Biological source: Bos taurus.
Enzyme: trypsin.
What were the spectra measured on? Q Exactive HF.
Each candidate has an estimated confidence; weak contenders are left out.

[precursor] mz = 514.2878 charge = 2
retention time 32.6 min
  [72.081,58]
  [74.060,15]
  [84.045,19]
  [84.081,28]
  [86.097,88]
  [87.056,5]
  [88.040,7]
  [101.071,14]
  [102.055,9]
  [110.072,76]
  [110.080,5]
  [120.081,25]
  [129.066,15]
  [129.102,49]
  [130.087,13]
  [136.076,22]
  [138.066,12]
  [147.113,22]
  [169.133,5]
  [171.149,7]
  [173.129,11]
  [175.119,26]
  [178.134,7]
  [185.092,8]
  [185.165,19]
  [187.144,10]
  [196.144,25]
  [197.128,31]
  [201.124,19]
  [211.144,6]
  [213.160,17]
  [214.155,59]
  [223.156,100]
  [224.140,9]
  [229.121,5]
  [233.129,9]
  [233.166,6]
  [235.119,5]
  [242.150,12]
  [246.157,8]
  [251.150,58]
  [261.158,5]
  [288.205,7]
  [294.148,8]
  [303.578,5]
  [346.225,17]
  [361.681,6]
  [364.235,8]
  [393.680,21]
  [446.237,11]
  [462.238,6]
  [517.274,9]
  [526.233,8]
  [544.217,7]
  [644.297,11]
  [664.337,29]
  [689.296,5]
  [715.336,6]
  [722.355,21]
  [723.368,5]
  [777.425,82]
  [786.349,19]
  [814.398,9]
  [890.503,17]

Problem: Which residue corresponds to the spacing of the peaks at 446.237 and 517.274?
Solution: The separation is 71.037, consistent with alanine (A) at residue mass 71.037.

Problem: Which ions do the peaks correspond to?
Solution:
mz,ion
86.10,immonium L/I
110.07,immonium H
120.08,immonium F
175.12,y1
185.09,PS internal
223.16,a2
233.17,IF-CO internal
251.15,b2
261.16,IF internal
346.23,b3-H2O
364.24,b3
446.24,y4
517.27,y5
664.34,y6
777.43,y7
890.50,y8

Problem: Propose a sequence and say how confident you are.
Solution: HIIFAPSSR, probability 0.99

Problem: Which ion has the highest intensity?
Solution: Peak m/z 223.156 -> a2: the first 2 residues (HI), charge 1+, minus CO.